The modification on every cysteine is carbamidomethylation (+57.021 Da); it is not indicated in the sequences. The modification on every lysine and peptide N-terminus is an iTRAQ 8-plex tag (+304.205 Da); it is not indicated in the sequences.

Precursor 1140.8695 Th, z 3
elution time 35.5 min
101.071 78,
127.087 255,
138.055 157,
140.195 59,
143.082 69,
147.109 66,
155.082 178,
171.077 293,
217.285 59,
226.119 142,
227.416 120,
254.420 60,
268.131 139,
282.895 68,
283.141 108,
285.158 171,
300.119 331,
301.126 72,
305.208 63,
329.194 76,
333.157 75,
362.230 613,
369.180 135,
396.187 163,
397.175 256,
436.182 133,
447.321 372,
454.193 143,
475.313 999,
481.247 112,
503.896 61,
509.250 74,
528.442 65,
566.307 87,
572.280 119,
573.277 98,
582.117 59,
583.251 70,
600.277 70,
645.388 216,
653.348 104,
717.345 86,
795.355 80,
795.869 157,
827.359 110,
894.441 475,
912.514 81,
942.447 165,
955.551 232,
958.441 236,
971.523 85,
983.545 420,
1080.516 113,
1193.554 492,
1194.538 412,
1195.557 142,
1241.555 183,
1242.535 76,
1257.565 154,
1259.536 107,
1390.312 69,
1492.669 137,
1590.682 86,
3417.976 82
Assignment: GLP(ox)GPP(ox)GAP(ox)GPQGFQGP(ox)P(ox)GEPGEP(ox)GASGPM(ox)GPR
Certainty: 0.25
Alternative assignments: GLP(ox)GP(ox)PGAP(ox)GPQGFQGPP(ox)GEP(ox)GEP(ox)GASGPM(ox)GPR (0.10); something else (0.65)
Interpreted peaks (first sequence):
m/z 101.071: immonium Q
m/z 268.131: P(ox)GP internal
m/z 283.141: GPQ internal
m/z 300.119: P(ox)GE internal
m/z 329.194: y3
m/z 333.157: QGF internal
m/z 362.230: b1
m/z 396.187: P(ox)GPQ internal
m/z 447.321: a2
m/z 454.193: P(ox)GEPG internal
m/z 475.313: b2
m/z 566.307: y6-CH4SO
m/z 573.277: y5
m/z 600.277: P(ox)GPQGF internal
m/z 645.388: b4
m/z 717.345: y7
m/z 827.359: y17 2+
m/z 894.441: y10-CH4SO
m/z 912.514: b7
m/z 955.551: a8
m/z 958.441: y10
m/z 983.545: b8
m/z 1241.555: y13

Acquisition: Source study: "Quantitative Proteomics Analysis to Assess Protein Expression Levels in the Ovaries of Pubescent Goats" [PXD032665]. Sampled organism(s): Capra hircus. Experimental condition: strain: Anhui white goat; material: ovary; itraq mix: prepubertal and pubertal ovaries. The peptides come from proteins digested with trypsin. Acquisition instrument: Q Exactive HF.